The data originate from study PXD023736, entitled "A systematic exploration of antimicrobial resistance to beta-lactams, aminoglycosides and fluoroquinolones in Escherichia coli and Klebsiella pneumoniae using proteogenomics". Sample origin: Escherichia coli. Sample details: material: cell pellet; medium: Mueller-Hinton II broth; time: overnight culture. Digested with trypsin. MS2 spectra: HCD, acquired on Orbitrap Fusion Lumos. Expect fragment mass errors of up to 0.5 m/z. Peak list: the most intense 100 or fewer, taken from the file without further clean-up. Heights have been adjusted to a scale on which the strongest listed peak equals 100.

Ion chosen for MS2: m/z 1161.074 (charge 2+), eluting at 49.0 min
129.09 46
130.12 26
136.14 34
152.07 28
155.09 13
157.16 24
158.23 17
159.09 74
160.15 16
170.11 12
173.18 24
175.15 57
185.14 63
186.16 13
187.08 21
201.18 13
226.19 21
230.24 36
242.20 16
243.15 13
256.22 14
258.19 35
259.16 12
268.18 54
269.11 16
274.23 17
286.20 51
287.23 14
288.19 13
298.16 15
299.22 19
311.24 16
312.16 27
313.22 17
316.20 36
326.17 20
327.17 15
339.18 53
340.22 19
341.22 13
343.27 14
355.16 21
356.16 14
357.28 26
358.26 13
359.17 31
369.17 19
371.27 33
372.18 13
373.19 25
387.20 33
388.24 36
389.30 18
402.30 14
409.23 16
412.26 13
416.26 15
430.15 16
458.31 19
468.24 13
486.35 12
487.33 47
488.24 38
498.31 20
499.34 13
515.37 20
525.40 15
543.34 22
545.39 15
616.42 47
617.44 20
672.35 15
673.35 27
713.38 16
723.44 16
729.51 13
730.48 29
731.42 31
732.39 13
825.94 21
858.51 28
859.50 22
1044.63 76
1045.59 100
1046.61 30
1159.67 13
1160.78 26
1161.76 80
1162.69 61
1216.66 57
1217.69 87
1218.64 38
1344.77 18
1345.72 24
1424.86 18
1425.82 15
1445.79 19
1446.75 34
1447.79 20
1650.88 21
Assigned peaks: 157.16 (a2 or y1-H2O); 159.09 (imm W); 175.15 (y1); 185.14 (b2); 256.22 (y2-H2O); 258.19 (a3); 268.18 (b3-H2O); 274.23 (y2); 286.20 (b3); 339.18 (b4-H2O); 357.28 (b4); 371.27 (y3-NH3); 388.24 (y3); 487.33 (y4); 515.37 (a5); 525.40 (b5-H2O); 543.34 (b5); 616.42 (y5); 617.44 (y5 13C); 672.35 (b6); 713.38 (y6-NH3); 723.44 (y12²⁺ or b13-H2O²⁺); 729.51 (b7); 730.48 (y6); 858.51 (y7); 1044.63 (y8); 1216.66 (y10); 1344.77 (y11); 1445.79 (y12); 1446.75 (b13-NH3); 1447.79 (b13-NH3 13C)
Peptide: LATAWEGFTKGDWQNEVNVR, probability 0.99
Chemical formula: C104H153N29O32
Theoretical neutral mass: 2320.1236 Da
Bonds covered: 17 of 19
Order taken from the database: L1-A2, G11-D12